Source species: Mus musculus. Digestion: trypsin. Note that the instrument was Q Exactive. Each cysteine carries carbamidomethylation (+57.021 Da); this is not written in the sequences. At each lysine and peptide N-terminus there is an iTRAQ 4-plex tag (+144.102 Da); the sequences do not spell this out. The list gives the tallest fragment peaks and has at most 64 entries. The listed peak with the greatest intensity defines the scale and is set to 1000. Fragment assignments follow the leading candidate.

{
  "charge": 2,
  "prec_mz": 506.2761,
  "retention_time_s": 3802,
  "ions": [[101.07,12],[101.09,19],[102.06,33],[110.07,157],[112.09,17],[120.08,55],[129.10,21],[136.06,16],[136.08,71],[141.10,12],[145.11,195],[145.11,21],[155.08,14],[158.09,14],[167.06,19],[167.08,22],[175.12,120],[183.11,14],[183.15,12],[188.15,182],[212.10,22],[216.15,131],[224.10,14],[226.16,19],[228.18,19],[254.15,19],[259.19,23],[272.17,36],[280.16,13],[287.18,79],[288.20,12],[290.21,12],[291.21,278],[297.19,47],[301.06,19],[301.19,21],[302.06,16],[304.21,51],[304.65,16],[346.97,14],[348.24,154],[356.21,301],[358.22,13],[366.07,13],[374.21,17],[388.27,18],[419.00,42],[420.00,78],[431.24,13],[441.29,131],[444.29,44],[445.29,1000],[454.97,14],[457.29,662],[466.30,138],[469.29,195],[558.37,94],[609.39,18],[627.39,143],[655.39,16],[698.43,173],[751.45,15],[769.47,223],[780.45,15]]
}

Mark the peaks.
291.21 is y1, 348.24 is y2, 445.29 is y3, 558.37 is y4, 216.15 is b1, 287.18 is b2, 627.39 is y5-H3PO4, 698.43 is y6-H3PO4, 356.21 is b3-H3PO4, 469.29 is b4-H3PO4, 188.15 is a1, 259.19 is a2, 457.29 is prec-H3PO4^2, 155.08 is internal PG, 145.11 is intact tag

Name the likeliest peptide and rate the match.
  AAS(ph)LPGK (99%)

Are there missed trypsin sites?
Zero missed sites.